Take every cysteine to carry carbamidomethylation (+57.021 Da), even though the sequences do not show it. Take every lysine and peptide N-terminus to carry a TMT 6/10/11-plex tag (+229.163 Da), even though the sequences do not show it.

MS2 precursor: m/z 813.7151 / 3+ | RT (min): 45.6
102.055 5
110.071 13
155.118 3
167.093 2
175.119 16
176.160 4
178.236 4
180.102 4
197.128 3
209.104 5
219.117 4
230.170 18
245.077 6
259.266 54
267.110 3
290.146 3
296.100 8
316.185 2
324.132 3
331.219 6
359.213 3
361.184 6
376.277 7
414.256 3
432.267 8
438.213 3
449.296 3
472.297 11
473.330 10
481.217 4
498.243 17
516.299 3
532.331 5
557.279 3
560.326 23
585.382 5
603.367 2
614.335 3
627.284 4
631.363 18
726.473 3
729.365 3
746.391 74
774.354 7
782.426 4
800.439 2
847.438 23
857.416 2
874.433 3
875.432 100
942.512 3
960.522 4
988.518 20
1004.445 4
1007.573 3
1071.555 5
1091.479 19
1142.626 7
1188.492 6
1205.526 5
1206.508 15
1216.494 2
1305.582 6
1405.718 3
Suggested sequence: TTQADEIM[Oxidation]VNSETFEHADR
Confidence in the match: 99%
Explained intensity: 70%; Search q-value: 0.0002; Organism: Bacillus subtilis; Measured neutral mass: 2438.123 Da; Order not shown by the fragments: M8-V9, E12-T13
Assignments:
| m/z | ion |
|---|---|
| 875.432 | b6+ |
| 746.391 | b5+ |
| 560.326 | b3+ |
| 847.438 | a6+ |
| 988.518 | b7+ |
| 1091.479 | y9+ |
| 631.363 | b4+ |
| 230.170 | intact tag |
| 498.243 | y4+ |
| 175.119 | y1+ |
| 110.071 | Imm-H |
| 432.267 | b2+ |
| 774.354 | y6+ |
| 331.219 | b1+ |
| 1188.492 | y10-NH3+ |
| 245.077 | DE internal |
| 361.184 | y3+ |
| 1071.555 | b8-CH4SO+ |
| 532.331 | a3+ |
| 209.104 | HA internal |
| 102.055 | Imm-E |
| 1205.526 | y10+ |
| 960.522 | a7+ |
| 481.217 | y4-NH3+ |
| 627.284 | y5+ |
| 1004.445 | y8+ |
| 290.146 | y2+ |
| 614.335 | b4-NH3+ |
| 414.256 | b2-H2O+ |
| 324.132 | HAD internal |
| 267.110 | EH internal |
| 729.365 | b5-NH3+ |
| 603.367 | a4+ |
| 857.416 | b6-H2O+ |

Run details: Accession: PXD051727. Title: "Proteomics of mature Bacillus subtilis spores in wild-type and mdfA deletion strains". Source organism: Bacillus subtilis PY79. Experimental condition: strain: PY79; material: mature spores; extract: high pH reversed-phase peptide fraction; fraction: 1. Digestion enzyme: trypsin. Acquisition was done on Orbitrap Fusion.